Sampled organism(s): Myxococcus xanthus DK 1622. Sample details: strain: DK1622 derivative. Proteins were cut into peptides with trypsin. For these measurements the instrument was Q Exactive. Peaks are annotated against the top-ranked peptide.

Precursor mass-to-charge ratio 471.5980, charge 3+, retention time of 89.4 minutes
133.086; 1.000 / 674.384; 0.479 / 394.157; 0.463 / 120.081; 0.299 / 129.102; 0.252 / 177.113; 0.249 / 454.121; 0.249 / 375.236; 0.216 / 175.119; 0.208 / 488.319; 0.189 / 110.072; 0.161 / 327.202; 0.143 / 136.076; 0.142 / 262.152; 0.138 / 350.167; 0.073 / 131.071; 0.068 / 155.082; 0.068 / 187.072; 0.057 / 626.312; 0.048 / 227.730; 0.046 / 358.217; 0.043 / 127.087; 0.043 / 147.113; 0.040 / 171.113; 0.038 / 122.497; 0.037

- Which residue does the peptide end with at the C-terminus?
  Arginine (R).

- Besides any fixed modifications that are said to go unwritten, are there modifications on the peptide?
  None.

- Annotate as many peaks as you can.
    175.119 y1
  262.152 y2
  375.236 y3
  488.319 y4
  674.384 y6
  155.082 b2
  626.312 b7
  127.087 a2

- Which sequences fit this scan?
  GPETGALIGELLSR
Confidence: 99%
Alternatives: none

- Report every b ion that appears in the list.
  b2 and b7.

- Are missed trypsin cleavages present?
  None present.

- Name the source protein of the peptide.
  Bifunctional NAD(P)H-hydrate repair enzyme (nnrD, Q1D4A1), residues 335 to 348.

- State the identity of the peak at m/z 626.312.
  The identity of the m/z 626.312 peak is b7: the first 7 residues (GPETGAL), charge 1+.